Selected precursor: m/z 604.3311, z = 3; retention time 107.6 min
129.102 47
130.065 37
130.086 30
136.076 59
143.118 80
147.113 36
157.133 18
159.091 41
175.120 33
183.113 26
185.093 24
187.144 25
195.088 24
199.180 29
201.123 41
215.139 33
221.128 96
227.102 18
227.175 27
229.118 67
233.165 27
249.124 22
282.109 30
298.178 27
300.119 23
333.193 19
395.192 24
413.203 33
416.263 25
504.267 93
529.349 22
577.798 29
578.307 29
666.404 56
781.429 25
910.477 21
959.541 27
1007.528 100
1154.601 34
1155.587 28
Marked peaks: 175.12 = y(1); 416.26 = y(3); 529.35 = y(4); 666.40 = y(5); 781.43 = y(6); 910.48 = y(7); 1007.53 = y(8); 504.27 = y(8)^2; 1154.60 = y(9); 577.80 = y(9)^2; 229.12 = b(2); 413.20 = b(4)-18; 201.12 = a(2)
First choice: LDTTIIFPEDHLLQR, confident
Modifications: none
Molecular formula: C82H131N21O25
Calculated monoisotopic mass: 1809.9625 Da
Precursor error: +4.9 ppm
Bonds covered: 9 of 14
Species: Glycine max
Measured neutral mass: 1809.971 Da

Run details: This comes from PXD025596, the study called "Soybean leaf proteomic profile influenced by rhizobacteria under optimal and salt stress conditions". Taxon: Glycine max. Sample conditions: material: leaf; setting: growth chamber, vermiculite; time: 28 days after planting. The enzyme used for digestion was trypsin. The peptides were measured on Q Exactive HF.